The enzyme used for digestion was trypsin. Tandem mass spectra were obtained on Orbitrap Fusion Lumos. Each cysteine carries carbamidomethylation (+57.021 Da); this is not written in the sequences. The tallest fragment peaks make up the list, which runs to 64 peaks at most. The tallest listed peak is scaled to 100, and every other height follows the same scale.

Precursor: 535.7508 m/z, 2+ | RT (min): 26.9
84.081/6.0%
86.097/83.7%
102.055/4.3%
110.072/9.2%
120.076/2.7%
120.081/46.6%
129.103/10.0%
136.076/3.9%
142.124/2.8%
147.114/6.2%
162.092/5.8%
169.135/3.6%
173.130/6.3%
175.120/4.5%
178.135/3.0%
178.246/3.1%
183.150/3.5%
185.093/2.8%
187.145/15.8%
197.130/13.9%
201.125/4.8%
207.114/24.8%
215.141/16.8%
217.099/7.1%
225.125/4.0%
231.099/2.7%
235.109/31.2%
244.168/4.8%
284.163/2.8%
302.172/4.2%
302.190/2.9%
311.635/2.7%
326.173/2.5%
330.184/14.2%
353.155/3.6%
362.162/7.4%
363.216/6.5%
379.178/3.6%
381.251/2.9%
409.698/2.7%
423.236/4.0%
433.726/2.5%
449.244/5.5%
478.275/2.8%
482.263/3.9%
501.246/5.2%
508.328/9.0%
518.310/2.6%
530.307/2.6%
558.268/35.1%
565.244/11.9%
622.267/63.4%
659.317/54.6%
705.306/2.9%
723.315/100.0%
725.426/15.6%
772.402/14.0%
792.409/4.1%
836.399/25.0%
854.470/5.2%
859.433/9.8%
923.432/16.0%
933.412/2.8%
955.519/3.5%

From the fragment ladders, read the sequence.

Precursor m/z = 535.7508, charge = 2+, neutral mass = 1069.487 Da.

From a start of water plus a proton (19.018), the y ions read from the C-terminal end:
y1 175.120: +156.102 = R
y3 379.178: +204.058 = possibly G + M(+15.99) (order not shown)
y ion 565.244: +186.066 = possibly W, or A + D, or E + G (order not shown)
y ion 622.267: +57.023 = G
y ion 723.315: +101.048 = T
y ion 836.399: +113.084 = L/I
y ion 923.432: +87.033 = S
Intact peptide (MH+) less the final y ion: 147.06 = F

b ions: N-terminus first, starting mass one proton (1.007):
b2 235.109: +234.102 = possibly A + Y, or F + S, or H + P (order not shown)
b4 449.244: +214.135 = possibly L/I + T (order not shown)

Combined: FSLTG[186.066][204.058]R. These steps give only the mass of each gap. Leu and Ile weigh the same, so both are written L.

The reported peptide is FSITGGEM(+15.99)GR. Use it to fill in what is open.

- GE: calculated 186.064, observed 186.066
- M(+15.99)G: calculated 204.057, observed 204.058
Total: 1069.486 Da calculated, 1069.487 Da from the precursor.

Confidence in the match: 99%
Fragment matches: imm(L/I) (86.097); imm(E) (102.055); imm(F) (120.081); internal-SI-CO (173.130); y1 (175.120); internal-IT-CO (187.145); internal-IT-H2O (197.130); internal-SI (201.125); a2 (207.114); internal-IT (215.141); b2-H2O (217.099); b2 (235.109); internal-SIT-H2O (284.163); internal-SIT (302.172); y6(2+) (311.635); b3-H2O (330.184); y7-H2O(2+) (353.155); y7(2+) (362.162); y3 (379.178); y8-H2O(2+) (409.698); b4 (449.244); y5-CH4SO (501.246); y6-CH4SO (558.268); y5 (565.244); y6 (622.267); y7-CH4SO (659.317); y7-H2O (705.306); y7 (723.315); y8-CH4SO (772.402); y8 (836.399); y9-CH4SO (859.433); y9 (923.432)